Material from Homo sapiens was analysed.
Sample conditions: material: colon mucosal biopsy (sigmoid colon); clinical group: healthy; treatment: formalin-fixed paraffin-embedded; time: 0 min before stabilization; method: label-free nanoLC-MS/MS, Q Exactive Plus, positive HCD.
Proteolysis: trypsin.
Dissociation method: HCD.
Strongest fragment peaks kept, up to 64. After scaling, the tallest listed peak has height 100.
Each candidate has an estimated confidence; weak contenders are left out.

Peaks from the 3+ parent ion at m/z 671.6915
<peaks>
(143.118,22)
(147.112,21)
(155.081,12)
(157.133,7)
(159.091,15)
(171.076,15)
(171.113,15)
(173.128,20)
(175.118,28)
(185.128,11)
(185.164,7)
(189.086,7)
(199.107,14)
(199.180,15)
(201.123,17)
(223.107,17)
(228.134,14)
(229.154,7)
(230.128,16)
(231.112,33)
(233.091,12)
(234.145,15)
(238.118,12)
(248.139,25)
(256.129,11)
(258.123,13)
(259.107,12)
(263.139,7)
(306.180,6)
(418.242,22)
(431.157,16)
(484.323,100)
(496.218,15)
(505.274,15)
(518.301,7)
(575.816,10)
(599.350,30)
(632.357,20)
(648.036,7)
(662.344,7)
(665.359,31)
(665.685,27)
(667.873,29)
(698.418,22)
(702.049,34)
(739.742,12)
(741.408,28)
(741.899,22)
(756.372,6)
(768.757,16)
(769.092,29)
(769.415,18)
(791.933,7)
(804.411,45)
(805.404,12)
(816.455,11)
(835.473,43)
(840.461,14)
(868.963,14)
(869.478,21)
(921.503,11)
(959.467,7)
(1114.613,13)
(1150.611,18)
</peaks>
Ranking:
1) QFGPTFALDTVHVDPVIR at M+1 | strong
Calculated monoisotopic mass: 2011.0527 Da
Share of listed intensity explained: 54%
Bond coverage: 13 of 17
Protein match: NLR family member X1 (NLRX1, Q86UT6)
Location: 99-116
Species: Homo sapiens
Precursor neutral mass: 2012.053 Da (M+1 peak)
Order not shown by the fragments: Q1-F2, T10-V11, P15-I17
Fragment matches:
<peaks>
(143.118,22) = unassigned
(147.112,21) = unassigned
(155.081,12) = internal GP
(157.133,7) = internal AL-CO
(159.091,15) = unassigned
(171.076,15) = unassigned
(171.113,15) = internal PT-CO
(173.128,20) = internal TV-CO
(175.118,28) = y1+
(185.128,11) = internal AL
(185.164,7) = unassigned
(189.086,7) = unassigned
(199.107,14) = internal PT
(199.180,15) = unassigned
(201.123,17) = internal TV
(223.107,17) = unassigned
(228.134,14) = unassigned
(229.154,7) = unassigned
(230.128,16) = unassigned
(231.112,33) = unassigned
(233.091,12) = unassigned
(234.145,15) = unassigned
(238.118,12) = internal GPT-H2O
(248.139,25) = a2+
(256.129,11) = internal GPT
(258.123,13) = b2-H2O+
(259.107,12) = b2-NH3+
(263.139,7) = unassigned
(306.180,6) = unassigned
(418.242,22) = y7++
(431.157,16) = unassigned
(484.323,100) = y4+
(496.218,15) = unassigned
(505.274,15) = unassigned
(518.301,7) = y9++
(575.816,10) = y10++
(599.350,30) = y5+
(632.357,20) = y11++
(648.036,7) = unassigned
(662.344,7) = unassigned
(665.359,31) = parent-H2O+++
(665.685,27) = parent-NH3+++
(667.873,29) = y12++
(698.418,22) = y6+
(702.049,34) = unassigned
(739.742,12) = unassigned
(741.408,28) = y13++
(741.899,22) = unassigned
(756.372,6) = unassigned
(768.757,16) = unassigned
(769.092,29) = unassigned
(769.415,18) = unassigned
(791.933,7) = y14++
(804.411,45) = unassigned
(805.404,12) = unassigned
(816.455,11) = unassigned
(835.473,43) = y7+
(840.461,14) = y15++
(868.963,14) = y16++
(869.478,21) = unassigned
(921.503,11) = unassigned
(959.467,7) = b9-H2O+
(1114.613,13) = unassigned
(1150.611,18) = y10+
</peaks>